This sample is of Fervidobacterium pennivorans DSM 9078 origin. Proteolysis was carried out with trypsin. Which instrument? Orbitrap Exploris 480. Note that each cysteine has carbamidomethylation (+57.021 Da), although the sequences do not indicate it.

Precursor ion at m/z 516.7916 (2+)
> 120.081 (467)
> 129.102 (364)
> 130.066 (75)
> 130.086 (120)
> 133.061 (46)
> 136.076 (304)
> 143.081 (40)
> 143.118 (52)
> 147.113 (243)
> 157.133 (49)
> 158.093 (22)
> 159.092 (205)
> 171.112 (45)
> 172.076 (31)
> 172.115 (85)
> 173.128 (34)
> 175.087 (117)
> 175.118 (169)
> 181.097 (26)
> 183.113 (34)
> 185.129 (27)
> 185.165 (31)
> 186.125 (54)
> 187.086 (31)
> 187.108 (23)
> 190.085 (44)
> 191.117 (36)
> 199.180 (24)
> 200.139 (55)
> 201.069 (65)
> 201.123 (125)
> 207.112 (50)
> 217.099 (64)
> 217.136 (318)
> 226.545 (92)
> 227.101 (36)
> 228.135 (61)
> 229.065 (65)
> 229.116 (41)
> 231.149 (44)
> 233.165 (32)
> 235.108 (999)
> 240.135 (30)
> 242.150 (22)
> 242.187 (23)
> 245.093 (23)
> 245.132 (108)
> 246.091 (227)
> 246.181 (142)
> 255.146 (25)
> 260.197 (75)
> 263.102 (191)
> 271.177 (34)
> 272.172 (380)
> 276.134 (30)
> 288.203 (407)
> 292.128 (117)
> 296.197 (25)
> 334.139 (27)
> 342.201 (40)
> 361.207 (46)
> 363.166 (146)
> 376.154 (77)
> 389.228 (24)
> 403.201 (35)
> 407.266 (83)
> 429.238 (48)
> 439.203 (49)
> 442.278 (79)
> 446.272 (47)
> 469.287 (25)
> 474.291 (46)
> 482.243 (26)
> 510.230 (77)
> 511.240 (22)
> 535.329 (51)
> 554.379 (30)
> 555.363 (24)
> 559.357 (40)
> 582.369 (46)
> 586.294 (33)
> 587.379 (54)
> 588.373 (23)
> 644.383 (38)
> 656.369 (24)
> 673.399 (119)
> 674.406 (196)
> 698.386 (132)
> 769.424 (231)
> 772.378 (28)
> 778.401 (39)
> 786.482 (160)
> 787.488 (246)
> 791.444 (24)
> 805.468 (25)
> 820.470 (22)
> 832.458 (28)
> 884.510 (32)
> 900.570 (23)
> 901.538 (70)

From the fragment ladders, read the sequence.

The uncharged mass of the precursor at m/z 516.7916 (2+) is 1031.569 Da.

Start at 19.018 (water plus a proton) and follow the y series from the C-terminus:
y1 147.113: +128.095 = K
y2 246.181: +99.068 = V
y3 361.207: +115.026 = D
y4 474.291: +113.084 = L/I
y5 587.379: +113.088 = L/I
y6 674.406: +87.027 = S
y7 787.488: +113.082 = L/I
y8 901.538: +114.050 = N
Gap between the last y ion and the whole peptide (MH+): 131.04 = M

MNLSLLDVK matches; calculated mass 1031.569 Da. The ladders do not distinguish L from I.

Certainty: 0.99
Interpreted peaks:
mz,ion
147.113,y1
246.181,y2
361.207,y3
474.291,y4
587.379,y5
674.406,y6
787.488,y7
901.538,y8
246.091,b2
129.102,y1-H2O
130.086,y1-NH3
884.510,y8-NH3
229.065,b2-NH3
Probable second peptide in the scan: MIINLSAIR, charge 2, m/z 515.81; its peaks: y1 175.118, b2 245.132, y2 288.203, y4 446.272, y5 559.357, y6 673.399, y7 786.482